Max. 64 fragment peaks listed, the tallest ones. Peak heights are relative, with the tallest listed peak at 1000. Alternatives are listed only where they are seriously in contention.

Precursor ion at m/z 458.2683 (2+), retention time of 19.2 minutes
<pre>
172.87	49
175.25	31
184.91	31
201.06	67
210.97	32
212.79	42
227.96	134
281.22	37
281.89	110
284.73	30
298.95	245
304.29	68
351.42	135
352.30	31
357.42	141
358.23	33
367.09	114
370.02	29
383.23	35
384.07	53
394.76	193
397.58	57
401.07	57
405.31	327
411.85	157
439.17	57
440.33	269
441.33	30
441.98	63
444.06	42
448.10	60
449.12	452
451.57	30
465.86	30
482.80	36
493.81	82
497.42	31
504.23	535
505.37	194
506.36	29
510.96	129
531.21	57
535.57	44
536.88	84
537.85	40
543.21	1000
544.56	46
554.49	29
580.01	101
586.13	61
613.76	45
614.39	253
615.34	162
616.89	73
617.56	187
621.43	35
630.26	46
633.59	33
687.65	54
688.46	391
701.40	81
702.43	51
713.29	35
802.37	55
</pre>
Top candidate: LNALVTER - 99%
Calculated mass: 914.5185 Da
Precursor error: +3.8 ppm
Explained intensity: 34%
Bond coverage: 5 of 7
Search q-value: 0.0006
Protein match: Type IV pilus assembly protein PilM (C8U37_102109, A0A2T5IQB4)
Protein positions: 58-65
Taxon: Trichococcus patagoniensis
Precursor neutral mass: 914.522 Da
Labelled peaks: 210.97 (b2-NH3); 227.96 (b2); 281.89 (b3-NH3); 298.95 (b3); 405.31 (y3); 449.12 (p-H2O(2+)); 504.23 (y4); 505.37 (y4 13C); 688.46 (y6); 802.37 (y7)

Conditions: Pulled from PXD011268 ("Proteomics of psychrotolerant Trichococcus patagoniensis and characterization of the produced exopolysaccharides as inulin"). The biological source of the sample is Trichococcus patagoniensis. The peptides result from digestion with trypsin. Acquired on LTQ Orbitrap with CID. The fragment scans are low resolution (about ±0.5 m/z).